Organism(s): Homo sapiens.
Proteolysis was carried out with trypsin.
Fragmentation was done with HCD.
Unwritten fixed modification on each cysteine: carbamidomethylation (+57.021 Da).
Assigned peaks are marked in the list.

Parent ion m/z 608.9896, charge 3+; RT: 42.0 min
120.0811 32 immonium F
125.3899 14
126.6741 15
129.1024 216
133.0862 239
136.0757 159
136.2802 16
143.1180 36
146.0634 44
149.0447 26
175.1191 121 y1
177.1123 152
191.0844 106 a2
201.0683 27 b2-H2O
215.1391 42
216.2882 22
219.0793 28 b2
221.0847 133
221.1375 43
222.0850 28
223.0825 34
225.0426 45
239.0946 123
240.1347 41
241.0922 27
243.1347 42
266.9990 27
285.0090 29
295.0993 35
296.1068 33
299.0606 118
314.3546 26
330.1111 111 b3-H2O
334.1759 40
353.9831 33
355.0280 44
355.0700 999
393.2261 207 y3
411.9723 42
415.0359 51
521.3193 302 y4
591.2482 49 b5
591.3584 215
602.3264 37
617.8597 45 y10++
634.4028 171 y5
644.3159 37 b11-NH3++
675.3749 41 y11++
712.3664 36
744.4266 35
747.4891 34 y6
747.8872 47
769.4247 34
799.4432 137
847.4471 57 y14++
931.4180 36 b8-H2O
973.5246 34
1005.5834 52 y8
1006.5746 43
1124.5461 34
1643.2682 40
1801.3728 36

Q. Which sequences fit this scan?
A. MSEKDTKEEILKAFR (0.99)

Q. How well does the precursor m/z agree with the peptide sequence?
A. The calculated m/z equals 608.9890; accordingly, the error equals +1.0 ppm.